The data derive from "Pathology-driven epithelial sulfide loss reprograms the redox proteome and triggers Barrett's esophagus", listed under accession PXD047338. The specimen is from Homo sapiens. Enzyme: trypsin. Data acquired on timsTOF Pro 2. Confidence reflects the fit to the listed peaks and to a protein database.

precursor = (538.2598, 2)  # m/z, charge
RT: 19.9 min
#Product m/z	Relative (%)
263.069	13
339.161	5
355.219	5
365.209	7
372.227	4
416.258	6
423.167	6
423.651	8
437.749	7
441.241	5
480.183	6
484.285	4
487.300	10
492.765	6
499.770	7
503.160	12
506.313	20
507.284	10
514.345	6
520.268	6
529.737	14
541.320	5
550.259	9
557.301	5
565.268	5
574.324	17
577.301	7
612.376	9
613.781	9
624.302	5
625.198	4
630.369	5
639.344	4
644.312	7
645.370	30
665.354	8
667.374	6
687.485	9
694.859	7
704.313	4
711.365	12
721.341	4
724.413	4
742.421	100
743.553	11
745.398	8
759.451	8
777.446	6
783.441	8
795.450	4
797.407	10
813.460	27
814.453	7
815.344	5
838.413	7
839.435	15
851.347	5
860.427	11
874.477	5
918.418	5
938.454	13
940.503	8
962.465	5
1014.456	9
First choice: M(ox)DAPASAAAVR [0.99]
Elemental formula: C43H74N14O16S | Precursor mass error: -7.2 ppm | Cleavages seen: 6 of 10 | Protein match: Aflatoxin B1 aldehyde reductase member 2 (AKR7A2, O43488) | Observed mass: 1074.505 Da | Stretches of unproven order: M1-D2, A8-R11
Peak assignments:
m/z 416.258: y4+
m/z 487.300: y5+
m/z 574.324: y6+
m/z 645.370: y7+
m/z 742.421: y8+
m/z 813.460: y9+
m/z 263.069: b2+
m/z 557.301: y6-NH3+
m/z 724.413: y8-H2O+
m/z 795.450: y9-H2O+